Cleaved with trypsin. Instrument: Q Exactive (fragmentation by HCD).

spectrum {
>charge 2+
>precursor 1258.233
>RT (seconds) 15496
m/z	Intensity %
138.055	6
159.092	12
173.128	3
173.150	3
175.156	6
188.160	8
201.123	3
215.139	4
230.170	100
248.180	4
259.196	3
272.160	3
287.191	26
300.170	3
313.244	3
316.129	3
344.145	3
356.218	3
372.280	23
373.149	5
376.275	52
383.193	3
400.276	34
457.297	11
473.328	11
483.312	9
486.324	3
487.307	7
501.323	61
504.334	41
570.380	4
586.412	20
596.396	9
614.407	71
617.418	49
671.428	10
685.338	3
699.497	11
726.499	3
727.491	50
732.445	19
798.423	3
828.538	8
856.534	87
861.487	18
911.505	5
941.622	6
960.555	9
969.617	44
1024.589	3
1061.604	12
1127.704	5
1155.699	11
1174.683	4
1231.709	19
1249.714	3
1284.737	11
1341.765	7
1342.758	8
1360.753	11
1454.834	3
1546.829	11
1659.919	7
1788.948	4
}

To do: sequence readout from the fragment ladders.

Precursor m/z = 1258.233, charge = 2+, neutral mass = 2514.451 Da.

y series read C-terminus first; origin at water plus a proton (19.018):
y1 376.275: +357.257 = K(+229.16)
y2 504.334: +128.059 = Q
y3 617.418: +113.084 = L/I
y4 732.445: +115.027 = D
y5 861.487: +129.042 = E
y6 960.555: +99.068 = V
y7 1061.604: +101.049 = T
y8 1174.683: +113.079 = L/I
y9 1231.709: +57.026 = G
y10 1360.753: +129.044 = E
y11 1546.829: +186.076 = W
y12 1659.919: +113.090 = L/I
y13 1788.948: +129.029 = E
Delta mass, final y ion to intact peptide (MH+): 726.51 = a stretch that the mass alone does not identify

b ions in order from the N-terminus, measured from a proton (1.007):
b1 287.191: +286.184 = G with the terminal +229.16
b2 400.276: +113.085 = L/I
b3 501.323: +101.047 = T
b4 614.407: +113.084 = L/I
b5 727.491: +113.084 = L/I
b6 856.534: +129.043 = E
b7 969.617: +113.083 = L/I
b8 1155.699: +186.082 = W
b9 1284.737: +129.038 = E
b10 1341.765: +57.028 = G
b11 1454.834: +113.069 = L/I

Match = (+229.16)-GLTLIELWEGLTVEDIQK(+229.16), mass (calc.) = 2514.435 Da. Telling L from I takes more than these masses.

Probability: 99%
Fragment assignments:
immonium W	159.092
TV-28 internal	173.128
TV internal	201.123
LT internal	215.139
tag ion	230.170
a1	259.196
GLT internal	272.160
b1	287.191
LW internal	300.170
WE internal	316.129
VED internal	344.145
LIE internal	356.218
a2	372.280
WEG internal	373.149
y1	376.275
b2	400.276
a3	473.328
b3-18	483.312
y2-18	486.324
y2-17	487.307
b3	501.323
y2	504.334
a4	586.412
b4-18	596.396
b4	614.407
y3	617.418
a5	699.497
b5	727.491
y4	732.445
a6	828.538
b6	856.534
y5	861.487
a7	941.622
y6	960.555
b7	969.617
y7	1061.604
a8	1127.704
b8	1155.699
y8	1174.683
y9	1231.709
parent-17^2	1249.714
b9	1284.737
b10	1341.765
b10+i	1342.758
y10	1360.753
b11	1454.834
y11	1546.829
y12	1659.919
y13	1788.948